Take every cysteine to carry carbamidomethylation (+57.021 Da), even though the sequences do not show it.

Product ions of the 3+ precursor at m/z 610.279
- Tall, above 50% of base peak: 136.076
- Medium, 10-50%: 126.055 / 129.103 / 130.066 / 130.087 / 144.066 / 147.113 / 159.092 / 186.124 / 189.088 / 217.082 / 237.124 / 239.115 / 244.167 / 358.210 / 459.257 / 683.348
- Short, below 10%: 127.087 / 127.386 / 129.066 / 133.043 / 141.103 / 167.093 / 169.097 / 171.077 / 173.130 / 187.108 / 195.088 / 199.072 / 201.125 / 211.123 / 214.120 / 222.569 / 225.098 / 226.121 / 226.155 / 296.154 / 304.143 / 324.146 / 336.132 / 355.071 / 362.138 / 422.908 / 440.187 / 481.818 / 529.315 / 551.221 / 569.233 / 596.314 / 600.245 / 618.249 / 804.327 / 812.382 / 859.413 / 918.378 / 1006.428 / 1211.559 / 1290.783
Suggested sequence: DTYTHWNVESHTNPK
Est. probability: 0.99
Not ruled out: none close
Mods: none | Share of listed intensity explained: 67% | Backbone bonds with an ion: 11 of 14 | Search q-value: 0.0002 | Source protein: Dolichyl-phosphate-mannose--protein mannosyltransferase (SMACR_02375, A0A8S8ZR10) | Measured neutral mass: 1827.815 Da | Residues whose order the peaks leave open: D1-T2, Y3-H5
Explained peaks: 136.076 is imm Y, 189.088 is a2, 129.103 is y1-H2O, 244.167 is y2, 186.124 is int. NV-CO, 217.082 is b2, 239.115 is int. TH, 147.113 is y1, 130.087 is y1-NH3, 358.210 is y3, 683.348 is y6, 159.092 is imm W, 459.257 is y4, 226.155 is y2-H2O, 199.072 is b2-H2O, 225.098 is int. SH, 296.154 is int. HW-CO, 812.382 is y7, 324.146 is int. HW, 214.120 is int. NV, 596.314 is y5, 804.327 is b6, 918.378 is b7, 362.138 is b3-H2O, 600.245 is b5-H2O, 618.249 is b5, 440.187 is int. SHTN

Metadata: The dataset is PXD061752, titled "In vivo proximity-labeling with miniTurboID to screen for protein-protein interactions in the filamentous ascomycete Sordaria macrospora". The sample material stems from Sordaria macrospora. Sample details: material: mycelium, biotin affinity-enriched proteins; medium: Biomalt maize medium. Enzymatic digestion was performed using trypsin. Run on Q Exactive HF. Processing: isotope clusters collapsed and converted to charge 1; other peaks left as measured.